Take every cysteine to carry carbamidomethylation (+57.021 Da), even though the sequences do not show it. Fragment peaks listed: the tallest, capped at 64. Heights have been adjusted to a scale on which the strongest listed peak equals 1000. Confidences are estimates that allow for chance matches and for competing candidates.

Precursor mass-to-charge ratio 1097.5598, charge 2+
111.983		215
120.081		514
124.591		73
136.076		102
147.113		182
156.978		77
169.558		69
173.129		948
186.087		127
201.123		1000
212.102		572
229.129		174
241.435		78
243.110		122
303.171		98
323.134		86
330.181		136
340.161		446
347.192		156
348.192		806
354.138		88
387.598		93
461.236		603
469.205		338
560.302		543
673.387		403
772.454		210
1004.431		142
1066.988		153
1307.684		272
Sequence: TVFAPNQETGDYVVIVNAEK - 90%
Molecular formula: C98H152N24O33; Matched intensity: 85%; Bonds covered: 9 of 19; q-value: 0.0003; Protein match: Large ribosomal subunit protein uL13 (rplM, S6A7W0); Residues: 42-61; Observed mass: 2193.105 Da
Assignments: y1 (147.113) | y3 (347.192) | y4 (461.236) | y5 (560.302) | y6 (673.387) | y7 (772.454) | y12 (1307.684) | b2 (201.123) | b3 (348.192) | b3-H2O (330.181) | a2 (173.129) | internal NA (186.087) | internal PN (212.102) | internal NQ (243.110) | internal PNQ (340.161) | internal PNQE (469.205) | immonium F (120.081) | immonium Y (136.076)

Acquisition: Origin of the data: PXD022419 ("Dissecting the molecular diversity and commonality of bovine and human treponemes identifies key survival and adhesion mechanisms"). The sample: organism: Treponema pedis; material: cell pellet. Protein digestion was performed with trypsin. For these measurements the instrument was Q Exactive.